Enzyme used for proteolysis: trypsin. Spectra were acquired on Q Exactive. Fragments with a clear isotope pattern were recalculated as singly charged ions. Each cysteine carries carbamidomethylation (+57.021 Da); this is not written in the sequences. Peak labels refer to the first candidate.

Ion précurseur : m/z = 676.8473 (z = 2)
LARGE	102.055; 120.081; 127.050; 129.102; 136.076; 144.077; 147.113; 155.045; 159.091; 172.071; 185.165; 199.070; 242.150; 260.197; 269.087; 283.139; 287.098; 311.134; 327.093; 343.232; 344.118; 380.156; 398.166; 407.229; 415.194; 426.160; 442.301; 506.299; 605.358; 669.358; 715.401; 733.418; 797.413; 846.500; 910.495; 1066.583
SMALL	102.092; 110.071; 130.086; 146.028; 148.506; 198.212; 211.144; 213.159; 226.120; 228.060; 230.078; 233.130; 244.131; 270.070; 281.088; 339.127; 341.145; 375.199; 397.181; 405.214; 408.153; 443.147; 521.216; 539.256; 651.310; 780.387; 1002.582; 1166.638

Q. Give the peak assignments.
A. 147.11 (y1 +K), 260.20 (y2 +L), 407.23 (y3 +M[+15.9949]), 506.30 (y4 +V), 669.36 (y5 +Y), 797.41 (y6 +Q), 910.50 (y7 +L), 1066.58 (y9 +GV), 172.07 (b2 +NG), 287.10 (b3 +D), 344.12 (b4 +G), 129.10 (y1-H2O), 130.09 (y1-NH3), 343.23 (y3-CH4SO), 442.30 (y4-CH4SO), 605.36 (y5-CH4SO), 733.42 (y6-CH4SO), 780.39 (y6-NH3), 846.50 (y7-CH4SO), 155.05 (b2-NH3), 269.09 (b3-H2O), 270.07 (b3-NH3), 327.09 (b4-NH3), 426.16 (b5-NH3), 539.26 (b6-NH3), 144.08 (a2), 185.17 (internal VL-CO), 213.16 (internal VL), 242.15 (internal LQ), 136.08 (immonium Y)

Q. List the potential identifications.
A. NGDGVLQYVM[+15.9949]LK [99%]

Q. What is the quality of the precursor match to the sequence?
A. Compared with the calculated m/z (676.8476), the error amounts to -0.4 ppm.

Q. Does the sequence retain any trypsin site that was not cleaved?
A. Count: 0.

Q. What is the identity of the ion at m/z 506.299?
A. mz=506.299; ion=y4; description=the last 4 residues (VMLK), charge 1+